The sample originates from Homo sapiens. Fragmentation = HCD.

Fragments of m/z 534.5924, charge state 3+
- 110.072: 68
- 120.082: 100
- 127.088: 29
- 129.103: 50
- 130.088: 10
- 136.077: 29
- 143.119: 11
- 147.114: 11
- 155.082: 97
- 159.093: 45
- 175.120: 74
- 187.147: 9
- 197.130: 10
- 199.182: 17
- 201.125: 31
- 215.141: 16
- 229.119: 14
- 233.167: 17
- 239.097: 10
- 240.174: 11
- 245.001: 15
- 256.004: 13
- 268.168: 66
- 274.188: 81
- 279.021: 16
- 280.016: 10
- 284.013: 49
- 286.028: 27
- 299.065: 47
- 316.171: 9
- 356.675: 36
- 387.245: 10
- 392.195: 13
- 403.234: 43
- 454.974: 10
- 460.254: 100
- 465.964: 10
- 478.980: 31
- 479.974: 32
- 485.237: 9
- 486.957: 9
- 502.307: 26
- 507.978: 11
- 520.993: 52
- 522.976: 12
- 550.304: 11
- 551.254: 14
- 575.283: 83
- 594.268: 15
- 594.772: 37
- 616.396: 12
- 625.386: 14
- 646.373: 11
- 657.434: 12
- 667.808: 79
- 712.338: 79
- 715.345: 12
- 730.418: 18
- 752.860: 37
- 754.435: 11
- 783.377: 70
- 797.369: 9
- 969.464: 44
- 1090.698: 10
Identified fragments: 175.120: y1; 274.188: y2; 403.234: y3; 460.254: y4; 575.283: y5; 712.338: y6; 356.675: y6 2+; 783.377: y7; 392.195: y7 2+; 969.464: y8; 485.237: y8 2+; 594.268: y10 2+; 667.808: y11 2+; 752.860: y13 2+; 155.082: b2; 268.168: b3; 715.345: y12-H2O 2+; 127.088: a2; 240.174: a3; 201.125: EV-CO internal; 229.119: EV internal; 110.072: imm(H); 120.082: imm(F); 159.093: imm(W)
Peptide: PGLFSMWAHN[Deamidated]GEVR, secure
Error: +6.1 ppm; Intensity explained: 63%; Taxon: Homo sapiens; Observed mass: 1600.755 Da; Order not fixed by the main ion series: S5-M6